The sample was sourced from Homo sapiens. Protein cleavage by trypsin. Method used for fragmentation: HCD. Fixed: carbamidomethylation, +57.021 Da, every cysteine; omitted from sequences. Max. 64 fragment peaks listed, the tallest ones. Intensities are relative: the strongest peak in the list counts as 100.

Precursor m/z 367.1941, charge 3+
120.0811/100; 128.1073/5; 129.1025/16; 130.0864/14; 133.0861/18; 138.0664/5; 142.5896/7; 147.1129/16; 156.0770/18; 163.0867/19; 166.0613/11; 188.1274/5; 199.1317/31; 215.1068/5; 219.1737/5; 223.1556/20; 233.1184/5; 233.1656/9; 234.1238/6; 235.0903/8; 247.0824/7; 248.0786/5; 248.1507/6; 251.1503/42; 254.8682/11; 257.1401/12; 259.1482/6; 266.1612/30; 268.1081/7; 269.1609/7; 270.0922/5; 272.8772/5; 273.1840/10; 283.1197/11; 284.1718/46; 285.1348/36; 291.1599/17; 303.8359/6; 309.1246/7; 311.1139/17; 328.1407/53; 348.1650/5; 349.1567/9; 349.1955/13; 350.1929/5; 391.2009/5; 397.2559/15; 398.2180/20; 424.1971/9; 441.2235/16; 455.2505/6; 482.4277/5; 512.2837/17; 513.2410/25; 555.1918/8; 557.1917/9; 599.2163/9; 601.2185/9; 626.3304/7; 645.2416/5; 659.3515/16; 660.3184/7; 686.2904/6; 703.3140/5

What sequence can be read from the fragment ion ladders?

The precursor appears at m/z 367.1941 with charge 3+; its neutral mass is 1098.560 Da.

y ladder as read from the C-terminus, with water plus a proton (19.018) as the base:
y1 147.1129: +128.0951 = K
y2 284.1718: +137.0589 = H
y3 397.2559: +113.0841 = L/I
y4 512.2837: +115.0278 = D
y5 659.3515: +147.0678 = F
Gap between the last y ion and the whole peptide (MH+): 440.22 = an unread stretch

Beginning at a proton (1.007), read the b ions from the N-terminus:
b? 328.1407: +327.1334 = an unread stretch
b? 441.2235: +113.0828 = L/I
b? 703.3140: +262.0905 = tentatively D + F, or M + M, order unknown
From the final b ion to the whole peptide (MH+ minus water): 378.24 = an unread stretch

Putting the steps together: <327.1334>LFDLHK. This is not a full sequence. L is written for L/I.

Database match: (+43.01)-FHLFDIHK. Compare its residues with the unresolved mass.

(+43.01)-FH accounts for the 327.1334 gap (calc. 327.133).
Its calculated mass is 1098.561 Da, and the precursor gives 1098.560.

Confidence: 99%
Peaks accounted for:
- 120.0811: imm(F)
- 129.1025: y1-18
- 130.0864: y1-17
- 142.5896: y2^2+
- 147.1129: y1
- 163.0867: a1
- 199.1317: y3^2+
- 223.1556: internal HL-28
- 251.1503: internal HL
- 266.1612: y2-18
- 284.1718: y2
- 303.8359: y7^3+
- 328.1407: b2
- 397.2559: y3
- 398.2180: internal HLF
- 441.2235: b3
- 455.2505: y7^2+
- 512.2837: y4
- 659.3515: y5
- 703.3140: b5